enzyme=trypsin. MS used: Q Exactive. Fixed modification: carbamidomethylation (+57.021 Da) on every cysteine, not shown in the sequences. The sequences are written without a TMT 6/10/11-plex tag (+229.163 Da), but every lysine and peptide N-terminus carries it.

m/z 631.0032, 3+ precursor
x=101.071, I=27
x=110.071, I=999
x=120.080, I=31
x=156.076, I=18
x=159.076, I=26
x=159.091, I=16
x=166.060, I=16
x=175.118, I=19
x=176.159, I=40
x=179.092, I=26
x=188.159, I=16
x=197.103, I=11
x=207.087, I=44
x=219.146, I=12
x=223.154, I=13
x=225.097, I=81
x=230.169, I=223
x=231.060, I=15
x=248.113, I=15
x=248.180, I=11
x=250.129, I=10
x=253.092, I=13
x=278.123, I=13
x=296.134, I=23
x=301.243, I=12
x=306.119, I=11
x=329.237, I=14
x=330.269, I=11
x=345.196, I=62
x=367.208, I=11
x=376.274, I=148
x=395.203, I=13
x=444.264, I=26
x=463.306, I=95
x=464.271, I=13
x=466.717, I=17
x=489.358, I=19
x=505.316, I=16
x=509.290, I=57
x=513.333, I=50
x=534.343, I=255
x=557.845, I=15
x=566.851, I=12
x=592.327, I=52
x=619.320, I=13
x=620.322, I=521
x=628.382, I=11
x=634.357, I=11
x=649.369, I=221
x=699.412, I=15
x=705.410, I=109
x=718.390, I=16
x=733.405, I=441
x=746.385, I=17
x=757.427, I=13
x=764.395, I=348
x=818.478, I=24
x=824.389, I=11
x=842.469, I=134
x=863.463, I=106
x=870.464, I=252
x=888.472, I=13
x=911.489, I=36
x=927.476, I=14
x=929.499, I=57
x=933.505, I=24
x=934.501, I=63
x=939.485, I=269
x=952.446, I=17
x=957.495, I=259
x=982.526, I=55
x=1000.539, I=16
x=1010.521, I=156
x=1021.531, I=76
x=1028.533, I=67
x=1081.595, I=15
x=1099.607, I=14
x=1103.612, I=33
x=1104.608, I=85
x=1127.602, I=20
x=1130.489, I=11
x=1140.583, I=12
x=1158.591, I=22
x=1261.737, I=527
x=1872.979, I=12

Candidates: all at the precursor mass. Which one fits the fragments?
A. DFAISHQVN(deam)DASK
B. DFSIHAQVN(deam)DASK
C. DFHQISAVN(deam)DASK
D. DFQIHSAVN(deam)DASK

Candidate D, DFQIHSAVN(deam)DASK. Count the b and y ions that match: 9 for A, 9 for B, 13 for C and 16 for D.

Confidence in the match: 99%
Peaks accounted for:
mz,ion
101.071,Imm-Q
110.071,Imm-H
120.080,Imm-F
159.076,internal SA
197.103,internal HS-CO
207.087,internal HS-H2O
223.154,y2-H2O++
225.097,internal HS
230.169,cleaved tag
231.060,internal N(deam)D
278.123,internal HSA-H2O
296.134,internal HSA
345.196,b1
376.274,y1
395.203,internal HSAV
463.306,y2
464.271,a2
534.343,y3
592.327,a3
620.322,b3
649.369,y4
705.410,a4
733.405,b4
746.385,y5-H2O
764.395,y5
842.469,a5
863.463,y6
870.464,b5
929.499,a6
934.501,y7
939.485,b6-H2O
957.495,b6
1000.539,a7
1010.521,b7-H2O
1021.531,y8
1028.533,b7
1099.607,a8
1127.602,b8
1140.583,y9-H2O
1158.591,y9